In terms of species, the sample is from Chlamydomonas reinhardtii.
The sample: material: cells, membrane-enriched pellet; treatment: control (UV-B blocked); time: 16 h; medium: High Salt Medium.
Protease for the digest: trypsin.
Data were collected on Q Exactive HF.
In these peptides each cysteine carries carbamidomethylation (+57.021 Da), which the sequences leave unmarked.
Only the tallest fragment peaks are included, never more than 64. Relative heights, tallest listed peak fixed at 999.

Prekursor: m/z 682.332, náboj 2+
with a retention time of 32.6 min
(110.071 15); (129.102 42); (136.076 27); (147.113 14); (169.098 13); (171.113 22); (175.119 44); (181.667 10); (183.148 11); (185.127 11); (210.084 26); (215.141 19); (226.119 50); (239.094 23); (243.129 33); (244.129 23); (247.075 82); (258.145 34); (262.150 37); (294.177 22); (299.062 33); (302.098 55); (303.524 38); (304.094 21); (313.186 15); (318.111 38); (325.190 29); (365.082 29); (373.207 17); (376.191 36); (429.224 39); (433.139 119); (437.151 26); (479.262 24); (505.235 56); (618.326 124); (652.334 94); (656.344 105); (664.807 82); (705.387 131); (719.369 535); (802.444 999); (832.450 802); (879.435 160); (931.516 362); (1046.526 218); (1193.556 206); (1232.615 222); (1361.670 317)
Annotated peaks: 175.119 y1, 262.150 y2, 376.191 y3, 505.235 y4, 618.326 y5, 719.369 y6, 832.450 y7, 931.516 y8, 1232.615 y11, 247.075 b2, 318.111 b3, 433.139 b4, 215.141 LT internal, 302.098 DAD internal
Candidate: MDADVLTIENSR (very high)
Formula: C55H94N16O22S
Calculated monoisotopic mass: 1362.6449 Da
Share of listed intensity explained: 46%
Bonds covered: 11 of 11
Neutral mass: 1362.649 Da
Residues whose order the peaks leave open: none